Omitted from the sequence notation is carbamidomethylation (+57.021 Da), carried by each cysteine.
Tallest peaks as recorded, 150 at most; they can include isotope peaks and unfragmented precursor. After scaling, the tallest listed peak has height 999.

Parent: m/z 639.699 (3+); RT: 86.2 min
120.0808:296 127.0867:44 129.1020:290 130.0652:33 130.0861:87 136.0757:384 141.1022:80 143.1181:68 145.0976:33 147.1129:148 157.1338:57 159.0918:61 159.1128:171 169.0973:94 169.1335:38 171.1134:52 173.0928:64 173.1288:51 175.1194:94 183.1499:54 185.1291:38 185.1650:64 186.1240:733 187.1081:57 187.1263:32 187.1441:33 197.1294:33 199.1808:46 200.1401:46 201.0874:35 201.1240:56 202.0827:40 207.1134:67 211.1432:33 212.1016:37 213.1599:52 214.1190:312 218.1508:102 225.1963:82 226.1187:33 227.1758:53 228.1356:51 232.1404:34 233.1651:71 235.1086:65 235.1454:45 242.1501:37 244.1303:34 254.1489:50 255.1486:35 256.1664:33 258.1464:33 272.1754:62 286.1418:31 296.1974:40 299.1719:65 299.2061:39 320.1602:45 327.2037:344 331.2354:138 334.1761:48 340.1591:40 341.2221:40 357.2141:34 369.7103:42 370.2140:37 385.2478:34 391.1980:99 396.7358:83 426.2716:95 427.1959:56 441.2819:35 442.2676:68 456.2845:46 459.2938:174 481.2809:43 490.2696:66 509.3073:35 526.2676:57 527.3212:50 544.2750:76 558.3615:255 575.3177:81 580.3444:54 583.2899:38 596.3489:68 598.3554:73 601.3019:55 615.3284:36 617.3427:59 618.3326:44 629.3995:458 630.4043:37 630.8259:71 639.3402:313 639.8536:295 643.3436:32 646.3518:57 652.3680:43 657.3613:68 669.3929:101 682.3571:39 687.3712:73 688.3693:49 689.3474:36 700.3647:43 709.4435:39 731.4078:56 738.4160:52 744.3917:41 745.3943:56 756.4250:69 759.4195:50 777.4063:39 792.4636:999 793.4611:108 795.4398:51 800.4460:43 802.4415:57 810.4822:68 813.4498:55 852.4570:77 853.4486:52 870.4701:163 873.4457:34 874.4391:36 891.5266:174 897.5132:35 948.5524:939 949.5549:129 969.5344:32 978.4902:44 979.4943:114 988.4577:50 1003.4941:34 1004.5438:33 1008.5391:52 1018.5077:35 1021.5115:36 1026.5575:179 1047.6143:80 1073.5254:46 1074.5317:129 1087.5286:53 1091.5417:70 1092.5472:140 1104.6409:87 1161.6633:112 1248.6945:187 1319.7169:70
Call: NVLVTAASGGVGVYAVQLAK
Confidence in the match: high
Molecular formula: C86H145N23O26; Theoretical neutral mass: 1916.0731 Da; Matched intensity: 64%; Protein's organism: Pisum sativum
Fragment assignments:
- 792.4636: y7
- 948.5524: y9
- 186.1240: a2
- 629.3995: y6
- 136.0757: imm(Y)
- 327.2037: b3
- 214.1190: b2
- 129.1020: y1-H2O
- 558.3615: y5
- 1248.6945: y13
- 1026.5575: b12
- 459.2938: y4
- 891.5266: y8
- 870.4701: b10
- 147.1129: y1
- 331.2354: y3
- 949.5549: y9 iso1
- 1161.6633: y12
- 793.4611: y7 iso1
- 218.1508: y2
- 669.3929: b7
- 391.1980: internal GVYA
- 426.2716: b4
- 1104.6409: y11
- 130.0861: y1-NH3
- 396.7358: y7²⁺
- 1047.6143: y10
- 852.4570: b10-H2O
- 598.3554: b6
- 687.3712: y15-NH3²⁺
- 756.4250: b8
- 143.1181: internal AV-CO
- 442.2676: y4-NH3
- 207.1134: internal YA-CO
- 235.1086: internal YA
- 299.1719: internal AVQ
- 173.0928: internal TA
- 185.1650: internal VL-CO
- 157.1338: internal LA-CO
- 201.1240: y2-NH3
- 813.4498: b9
- 580.3444: b6-H2O
- 213.1599: internal VL
- 738.4160: b8-H2O
- 171.1134: internal AV
- 1008.5391: b12-H2O
- 853.4486: b10-NH3
- 228.1356: internal VQ
- 795.4398: b9-H2O
- 527.3212: b5
- 334.1761: internal VYA
- 200.1401: y2-H2O
- 320.1602: internal GVY
- 652.3680: b7-NH3
- 202.0827: internal SGG
- 299.2061: a3
- 185.1291: internal LA
- 630.4043: y6 iso1
- 242.1501: internal QL
- 509.3073: b5-H2O
- 441.2819: y4-H2O
- 244.1303: internal TAA
- 385.2478: internal LVTA
- 226.1187: internal TAA-H2O
- 145.0976: internal TA-CO
- 256.1664: internal VGV
- 187.1263: a2 iso1
- 969.5344: b11

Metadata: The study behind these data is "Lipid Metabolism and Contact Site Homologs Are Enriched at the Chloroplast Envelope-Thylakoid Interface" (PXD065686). Sample origin: Lathyrus oleraceus. Recorded for this sample: material: chloroplast membrane fraction; extract: sucrose gradient membrane fraction, in-gel tryptic digest. Proteins were digested with trypsin. For these measurements the instrument was Orbitrap Eclipse.